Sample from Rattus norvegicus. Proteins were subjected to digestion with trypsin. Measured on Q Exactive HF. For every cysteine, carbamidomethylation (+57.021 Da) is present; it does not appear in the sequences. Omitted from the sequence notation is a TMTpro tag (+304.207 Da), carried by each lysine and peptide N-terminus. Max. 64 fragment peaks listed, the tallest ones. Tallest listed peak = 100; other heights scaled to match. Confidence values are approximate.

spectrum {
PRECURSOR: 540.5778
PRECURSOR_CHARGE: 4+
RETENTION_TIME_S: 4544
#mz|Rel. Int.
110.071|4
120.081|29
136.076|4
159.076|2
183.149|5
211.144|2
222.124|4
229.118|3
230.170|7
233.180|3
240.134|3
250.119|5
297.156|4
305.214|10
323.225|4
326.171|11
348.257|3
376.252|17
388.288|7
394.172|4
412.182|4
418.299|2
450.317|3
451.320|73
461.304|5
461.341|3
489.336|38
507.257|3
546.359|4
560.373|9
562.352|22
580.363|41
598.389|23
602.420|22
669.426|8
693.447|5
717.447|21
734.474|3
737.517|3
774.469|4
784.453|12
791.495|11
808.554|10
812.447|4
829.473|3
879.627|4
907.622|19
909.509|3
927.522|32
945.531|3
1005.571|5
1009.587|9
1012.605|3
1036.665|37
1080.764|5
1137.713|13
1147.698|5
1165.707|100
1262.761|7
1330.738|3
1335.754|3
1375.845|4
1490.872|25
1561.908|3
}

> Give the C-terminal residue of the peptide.
Lysine, symbol K.

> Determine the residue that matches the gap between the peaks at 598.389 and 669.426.
The spacing of 71.037 matches alanine (A), whose residue mass is 71.037.

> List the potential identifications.
1. KAVEEPLN(+0.98)AFK (prob. 99%)

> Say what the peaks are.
{"y1": 451.320, "y2": 598.389, "y3": 669.426, "y4": 784.453, "b1": 737.517, "b2": 808.554, "b3": 907.622, "b4": 1036.665, "b5": 1165.707, "b6": 1262.761, "b7": 1375.845, "b8": 1490.872, "b9": 1561.908, "b5-18": 1147.698, "a3": 879.627, "a5": 1137.713, "int. PL-28": 183.149, "int. PL": 211.144, "int. VE": 229.118, "int. PLN(+0.98)": 326.171, "imm(F)": 120.081, "whole tag": 305.214}